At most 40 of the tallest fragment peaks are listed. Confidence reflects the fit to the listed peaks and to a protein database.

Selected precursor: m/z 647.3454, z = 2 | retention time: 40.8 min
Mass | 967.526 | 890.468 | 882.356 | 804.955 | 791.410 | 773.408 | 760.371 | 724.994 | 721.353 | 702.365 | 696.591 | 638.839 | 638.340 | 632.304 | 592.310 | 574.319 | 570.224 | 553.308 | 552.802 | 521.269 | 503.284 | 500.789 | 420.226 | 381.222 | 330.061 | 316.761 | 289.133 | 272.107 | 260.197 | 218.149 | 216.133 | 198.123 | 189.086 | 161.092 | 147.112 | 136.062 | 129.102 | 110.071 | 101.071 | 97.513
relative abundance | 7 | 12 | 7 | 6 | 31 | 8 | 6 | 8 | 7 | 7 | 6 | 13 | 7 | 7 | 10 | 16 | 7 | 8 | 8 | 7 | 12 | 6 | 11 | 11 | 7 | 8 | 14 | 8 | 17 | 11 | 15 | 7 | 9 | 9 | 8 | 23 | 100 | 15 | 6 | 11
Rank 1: TSSKVAQATC(+57.02)KL, very strong, 99%
Modified residues: carbamidomethylation on C10; Calculated mass: 1292.6758 Da; Mass error: +0.3 ppm; Intensity explained: 38%; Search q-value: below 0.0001; Measured neutral mass: 1292.676 Da; Order not shown by the fragments: T1-S2, S3-K4, K11-L12
Fragment annotation:
101.071 imm(Q)
161.092 a2
189.086 b2
260.197 y2
420.226 y3
500.789 y9-18^2+
503.284 b5
521.269 y4
553.308 y10^2+
574.319 b6
592.310 y5
638.340 precursor-18^2+
638.839 precursor-17^2+
702.365 b7
773.408 b8
791.410 y7
890.468 y8

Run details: Species listed for the study: Homo sapiens and Mus musculus. Enzyme used for proteolysis: trypsin. Source instrument: Q Exactive.